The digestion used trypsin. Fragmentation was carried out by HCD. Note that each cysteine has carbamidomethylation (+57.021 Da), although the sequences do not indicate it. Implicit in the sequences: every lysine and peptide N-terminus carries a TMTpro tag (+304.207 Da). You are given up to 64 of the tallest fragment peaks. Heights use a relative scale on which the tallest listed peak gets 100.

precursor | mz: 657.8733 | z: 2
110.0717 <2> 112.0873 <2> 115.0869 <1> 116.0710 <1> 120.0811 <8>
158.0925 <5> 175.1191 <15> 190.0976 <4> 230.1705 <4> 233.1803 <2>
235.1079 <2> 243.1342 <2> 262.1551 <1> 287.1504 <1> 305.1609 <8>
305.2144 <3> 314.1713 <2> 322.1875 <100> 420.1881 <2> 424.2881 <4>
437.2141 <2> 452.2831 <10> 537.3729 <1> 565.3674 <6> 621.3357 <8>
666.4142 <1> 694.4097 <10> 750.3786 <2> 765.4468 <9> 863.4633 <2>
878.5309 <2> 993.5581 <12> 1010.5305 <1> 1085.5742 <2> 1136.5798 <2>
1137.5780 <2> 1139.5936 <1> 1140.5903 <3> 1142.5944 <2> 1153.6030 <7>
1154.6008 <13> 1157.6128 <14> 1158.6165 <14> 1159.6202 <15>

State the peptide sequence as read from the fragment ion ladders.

In neutral form, the 2+ precursor at m/z 657.8733 has a mass of 1313.732 Da.

From a start of water plus a proton (19.018), the y ions read from the C-terminal end:
y1 175.1191: +156.1013 = R
y2 322.1875: +147.0684 = F
y3 437.2141: +115.0266 = D
y5 621.3357: +184.1216 = possibly A + L/I (order not shown)
y6 750.3786: +129.0429 = E
y7 863.4633: +113.0847 = L/I
Gap between the last y ion and the whole peptide (MH+): 451.28 = F with the terminal +304.21

b series, N-terminal end first, starting from the mass of a proton (1.007):
b1 452.2831: +451.2758 = F with the terminal +304.21
b2 565.3674: +113.0843 = L/I
b3 694.4097: +129.0423 = E
b4 765.4468: +71.0371 = A
b5 878.5309: +113.0841 = L/I
b6 993.5581: +115.0272 = D
From the end of the b ladder to the whole peptide (MH+, less water): 303.17 = possibly F + R (order not shown)

The matched sequence, FLEALDFR, has a theoretical mass of 1313.730 Da. Telling L from I takes more than these masses.

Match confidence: 99%
Ions assigned:
112.09  imm(R-NH3)
120.08  imm(F)
158.09  y1-NH3
175.12  y1
243.13  internal LE
305.16  y2-NH3
305.21  whole tag
314.17  internal LEA
322.19  y2
420.19  y3-NH3
424.29  a1
437.21  y3
452.28  b1
537.37  a2
565.37  b2
621.34  y5
666.41  a3
694.41  b3
750.38  y6
765.45  b4
863.46  y7
878.53  b5
993.56  b6